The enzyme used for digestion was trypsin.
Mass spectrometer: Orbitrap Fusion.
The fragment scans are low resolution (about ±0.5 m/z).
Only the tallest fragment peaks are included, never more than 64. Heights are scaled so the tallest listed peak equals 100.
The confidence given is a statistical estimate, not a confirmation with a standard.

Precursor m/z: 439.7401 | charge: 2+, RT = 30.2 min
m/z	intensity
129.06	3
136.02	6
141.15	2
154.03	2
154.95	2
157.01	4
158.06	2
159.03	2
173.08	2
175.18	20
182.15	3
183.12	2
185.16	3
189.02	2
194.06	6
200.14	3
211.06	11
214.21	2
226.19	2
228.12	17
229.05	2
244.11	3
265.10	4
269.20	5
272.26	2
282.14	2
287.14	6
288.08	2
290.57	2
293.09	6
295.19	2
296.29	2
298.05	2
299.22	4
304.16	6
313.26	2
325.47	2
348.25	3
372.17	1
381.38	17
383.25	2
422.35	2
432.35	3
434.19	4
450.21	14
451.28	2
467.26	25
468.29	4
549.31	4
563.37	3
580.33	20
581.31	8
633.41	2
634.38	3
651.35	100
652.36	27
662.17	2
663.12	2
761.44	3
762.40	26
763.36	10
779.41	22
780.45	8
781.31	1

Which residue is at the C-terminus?
Arginine [R].

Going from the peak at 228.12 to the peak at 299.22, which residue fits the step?
Spacing 71.10 -> alanine (A), residue mass 71.04.

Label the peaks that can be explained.
y1 +R (175.18); y2 +E (304.16); y3 +Y (467.26); y4 +I (580.33); y5 +A (651.35); y6 +Q (779.41); b2 +VQ (228.12); b3 +A (299.22); y2-NH3 (287.14); y3-NH3 (450.21); y4-NH3 (563.37); y5-NH3 (634.38); y6-H2O (761.44); y6-NH3 (762.40); y6-H2O++ (381.38); b2-NH3 (211.06); b3-NH3 (282.14); a2 (200.14); immonium Y (136.02); y3-NH3 isotope (451.28); y3 isotope (468.29); y4 isotope (581.31); y5 isotope (652.36); y6-NH3 isotope (763.36); y6 isotope (780.45)

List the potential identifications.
{"VQAIYER": 0.99}

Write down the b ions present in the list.
b2 and b3.

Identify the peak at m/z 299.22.
The peak at m/z 299.22 belongs to b3, i.e. the first 3 residues (VQA), charge 1+.

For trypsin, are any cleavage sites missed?
Missed cleavages: none.